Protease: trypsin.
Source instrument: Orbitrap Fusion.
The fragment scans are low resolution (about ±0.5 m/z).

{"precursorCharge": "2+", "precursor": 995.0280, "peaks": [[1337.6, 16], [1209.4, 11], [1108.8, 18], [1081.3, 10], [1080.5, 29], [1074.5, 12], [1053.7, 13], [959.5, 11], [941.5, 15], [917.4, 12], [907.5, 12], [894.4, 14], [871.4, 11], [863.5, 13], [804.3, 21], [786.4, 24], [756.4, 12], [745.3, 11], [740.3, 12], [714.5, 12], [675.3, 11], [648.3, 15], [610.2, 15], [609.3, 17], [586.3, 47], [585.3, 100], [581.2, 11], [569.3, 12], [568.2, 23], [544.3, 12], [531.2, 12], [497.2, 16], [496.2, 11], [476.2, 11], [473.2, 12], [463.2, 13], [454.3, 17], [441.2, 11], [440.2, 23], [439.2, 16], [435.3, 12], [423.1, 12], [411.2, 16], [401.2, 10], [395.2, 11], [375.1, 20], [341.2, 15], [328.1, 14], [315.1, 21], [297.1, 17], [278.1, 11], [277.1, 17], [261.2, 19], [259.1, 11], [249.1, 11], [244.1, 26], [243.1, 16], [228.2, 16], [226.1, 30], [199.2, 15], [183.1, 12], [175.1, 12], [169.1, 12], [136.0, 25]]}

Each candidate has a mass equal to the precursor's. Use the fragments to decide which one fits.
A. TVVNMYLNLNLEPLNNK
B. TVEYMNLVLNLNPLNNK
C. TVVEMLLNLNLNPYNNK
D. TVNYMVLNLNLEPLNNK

It is D, TVNYMVLNLNLEPLNNK.

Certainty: very strong, 99%
Identified fragments:
y2	261.2
y3	375.1
y5	585.3
y6	714.5
y8	941.5
y13^2	756.4
b3	315.1
b5	609.3
y2-H2O	243.1
y2-NH3	244.1
b2-H2O	183.1
b3-H2O	297.1
b7-NH3	804.3
b8-H2O	917.4
a5	581.2
a8	907.5
immonium Y	136.0
y5+i	586.3